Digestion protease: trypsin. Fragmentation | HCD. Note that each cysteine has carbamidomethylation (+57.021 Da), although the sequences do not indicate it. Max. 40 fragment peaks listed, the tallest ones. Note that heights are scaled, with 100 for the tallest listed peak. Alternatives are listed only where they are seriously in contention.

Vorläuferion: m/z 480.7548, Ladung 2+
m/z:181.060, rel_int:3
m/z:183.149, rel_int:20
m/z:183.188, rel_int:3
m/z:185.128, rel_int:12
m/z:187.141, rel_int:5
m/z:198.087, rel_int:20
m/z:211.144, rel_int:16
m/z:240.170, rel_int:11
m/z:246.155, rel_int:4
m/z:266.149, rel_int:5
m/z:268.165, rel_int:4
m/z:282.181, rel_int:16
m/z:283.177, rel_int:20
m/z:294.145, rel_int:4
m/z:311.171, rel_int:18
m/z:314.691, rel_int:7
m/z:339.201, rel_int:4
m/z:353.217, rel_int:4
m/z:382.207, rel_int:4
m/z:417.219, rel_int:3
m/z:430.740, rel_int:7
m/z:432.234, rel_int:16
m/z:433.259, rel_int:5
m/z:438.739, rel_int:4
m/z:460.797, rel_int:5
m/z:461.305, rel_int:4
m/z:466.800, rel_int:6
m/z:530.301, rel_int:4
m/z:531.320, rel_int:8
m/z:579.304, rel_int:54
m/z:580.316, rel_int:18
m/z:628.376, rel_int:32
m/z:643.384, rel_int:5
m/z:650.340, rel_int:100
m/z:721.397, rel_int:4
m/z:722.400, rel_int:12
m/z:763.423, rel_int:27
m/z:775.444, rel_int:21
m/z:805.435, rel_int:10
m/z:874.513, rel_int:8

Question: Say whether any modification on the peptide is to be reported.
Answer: Yes, this peptide has carbamylation on the N-terminus.

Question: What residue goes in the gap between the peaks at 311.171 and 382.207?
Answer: For a gap of 71.036, the match is alanine (A), with residue mass 71.037.

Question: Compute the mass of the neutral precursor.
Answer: Evaluating 2 × (m/z − 1.00728) gives 959.495 Da.

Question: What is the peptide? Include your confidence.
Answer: (+43.01)-GPIAFWAR
Confidence in the match: confident
Other possibilities: none

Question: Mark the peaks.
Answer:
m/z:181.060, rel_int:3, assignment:none
m/z:183.149, rel_int:20, assignment:internal PI-CO
m/z:183.188, rel_int:3, assignment:none
m/z:185.128, rel_int:12, assignment:internal IA
m/z:187.141, rel_int:5, assignment:none
m/z:198.087, rel_int:20, assignment:b2
m/z:211.144, rel_int:16, assignment:internal PI
m/z:240.170, rel_int:11, assignment:none
m/z:246.155, rel_int:4, assignment:y2
m/z:266.149, rel_int:5, assignment:none
m/z:268.165, rel_int:4, assignment:none
m/z:282.181, rel_int:16, assignment:internal PIA
m/z:283.177, rel_int:20, assignment:a3
m/z:294.145, rel_int:4, assignment:none
m/z:311.171, rel_int:18, assignment:b3
m/z:314.691, rel_int:7, assignment:none
m/z:339.201, rel_int:4, assignment:none
m/z:353.217, rel_int:4, assignment:none
m/z:382.207, rel_int:4, assignment:b4
m/z:417.219, rel_int:3, assignment:none
m/z:430.740, rel_int:7, assignment:y7 2+
m/z:432.234, rel_int:16, assignment:y3
m/z:433.259, rel_int:5, assignment:none
m/z:438.739, rel_int:4, assignment:none
m/z:460.797, rel_int:5, assignment:none
m/z:461.305, rel_int:4, assignment:none
m/z:466.800, rel_int:6, assignment:none
m/z:530.301, rel_int:4, assignment:none
m/z:531.320, rel_int:8, assignment:none
m/z:579.304, rel_int:54, assignment:y4
m/z:580.316, rel_int:18, assignment:none
m/z:628.376, rel_int:32, assignment:none
m/z:643.384, rel_int:5, assignment:none
m/z:650.340, rel_int:100, assignment:y5
m/z:721.397, rel_int:4, assignment:none
m/z:722.400, rel_int:12, assignment:none
m/z:763.423, rel_int:27, assignment:y6
m/z:775.444, rel_int:21, assignment:none
m/z:805.435, rel_int:10, assignment:none
m/z:874.513, rel_int:8, assignment:none

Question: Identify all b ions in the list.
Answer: b2, b3 and b4.

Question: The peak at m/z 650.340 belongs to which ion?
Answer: The identity of the m/z 650.340 peak is y5: the last 5 residues (AFWAR), charge 1+.

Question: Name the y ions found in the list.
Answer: y2, y3, y4, y5, y6 and y7.